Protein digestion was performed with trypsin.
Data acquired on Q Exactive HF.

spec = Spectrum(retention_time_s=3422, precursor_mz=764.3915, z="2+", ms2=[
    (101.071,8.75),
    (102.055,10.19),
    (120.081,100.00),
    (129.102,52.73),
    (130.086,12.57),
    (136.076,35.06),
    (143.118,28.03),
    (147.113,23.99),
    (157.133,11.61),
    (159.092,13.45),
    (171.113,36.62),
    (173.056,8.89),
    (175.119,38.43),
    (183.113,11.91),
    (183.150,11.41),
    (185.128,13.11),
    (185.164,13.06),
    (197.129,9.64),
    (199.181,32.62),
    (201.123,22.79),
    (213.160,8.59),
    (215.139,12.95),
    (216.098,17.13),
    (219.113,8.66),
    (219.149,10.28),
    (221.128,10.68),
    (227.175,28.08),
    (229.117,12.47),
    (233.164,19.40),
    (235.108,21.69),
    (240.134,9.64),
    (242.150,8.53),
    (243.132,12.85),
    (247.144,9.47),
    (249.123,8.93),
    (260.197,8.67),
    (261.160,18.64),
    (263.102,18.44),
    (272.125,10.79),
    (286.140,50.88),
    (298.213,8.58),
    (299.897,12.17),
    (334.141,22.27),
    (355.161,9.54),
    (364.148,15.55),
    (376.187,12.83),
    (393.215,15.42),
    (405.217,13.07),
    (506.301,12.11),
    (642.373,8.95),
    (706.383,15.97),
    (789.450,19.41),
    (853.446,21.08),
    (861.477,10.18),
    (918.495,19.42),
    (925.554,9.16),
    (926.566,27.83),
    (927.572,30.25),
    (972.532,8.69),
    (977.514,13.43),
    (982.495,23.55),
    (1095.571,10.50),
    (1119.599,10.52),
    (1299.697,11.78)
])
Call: VADFLEFAELM(ox)VK [99%]
Molecular formula: C71H110N14O21S | Precursor mass error: -0.4 ppm | Intensity explained: 42% | Cleavages seen: 9 of 12 | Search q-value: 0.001
Peak labels: 147.113 -> y1, 393.215 -> y3, 506.301 -> y4, 706.383 -> y6, 853.446 -> y7, 982.495 -> y8, 1095.571 -> y9, 171.113 -> b2, 286.140 -> b3, 129.102 -> y1-H2O, 130.086 -> y1-NH3, 376.187 -> y3-NH3, 789.450 -> y7-CH4SO, 918.495 -> y8-CH4SO, 143.118 -> a2, 334.141 -> ADF internal, 102.055 -> E immonium, 120.081 -> F immonium